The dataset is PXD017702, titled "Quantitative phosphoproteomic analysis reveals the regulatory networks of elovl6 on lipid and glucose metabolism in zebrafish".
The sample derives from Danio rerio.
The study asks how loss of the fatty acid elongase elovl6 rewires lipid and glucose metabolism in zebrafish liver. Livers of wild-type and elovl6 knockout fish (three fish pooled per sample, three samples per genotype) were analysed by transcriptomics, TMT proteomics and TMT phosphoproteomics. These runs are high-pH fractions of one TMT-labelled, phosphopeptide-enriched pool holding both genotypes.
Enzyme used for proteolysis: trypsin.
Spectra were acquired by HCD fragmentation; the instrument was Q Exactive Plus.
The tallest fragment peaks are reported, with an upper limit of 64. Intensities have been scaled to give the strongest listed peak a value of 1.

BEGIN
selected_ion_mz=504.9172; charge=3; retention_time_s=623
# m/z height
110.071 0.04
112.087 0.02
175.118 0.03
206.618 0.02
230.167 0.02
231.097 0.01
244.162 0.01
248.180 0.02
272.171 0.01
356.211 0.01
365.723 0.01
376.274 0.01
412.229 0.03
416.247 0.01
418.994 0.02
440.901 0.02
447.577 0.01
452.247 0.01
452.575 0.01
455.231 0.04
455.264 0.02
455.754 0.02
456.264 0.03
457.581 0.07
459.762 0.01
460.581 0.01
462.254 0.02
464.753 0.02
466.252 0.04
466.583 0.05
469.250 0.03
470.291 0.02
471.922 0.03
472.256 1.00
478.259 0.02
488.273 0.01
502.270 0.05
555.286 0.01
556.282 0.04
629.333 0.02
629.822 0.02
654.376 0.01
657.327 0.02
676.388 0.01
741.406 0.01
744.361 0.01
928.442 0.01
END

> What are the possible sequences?
#1 (tmt)-RTPSSTSGPAS(ph)R (98%)

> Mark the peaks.
- Imm-R-NH3, 112.087
- y1, 175.118
- y4-H3PO4^2, 206.618
- b2^2, 244.162
- y4-H3PO4, 412.229
- b7-H2O^2, 464.753
- y5-H3PO4, 469.250
- b2-NH3, 470.291
- precursor-H3PO4^3, 472.256
- b8^2, 502.270
- y6-H3PO4, 556.282
- b4-NH3, 654.376
- y7-H3PO4, 657.327
- b5-NH3, 741.406
- y8-H3PO4, 744.361
- y10-H3PO4, 928.442

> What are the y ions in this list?
y1.

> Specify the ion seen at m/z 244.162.
The ion b2^2 gives the peak at m/z 244.162; it corresponds to the first 2 residues (RT), charge 2+.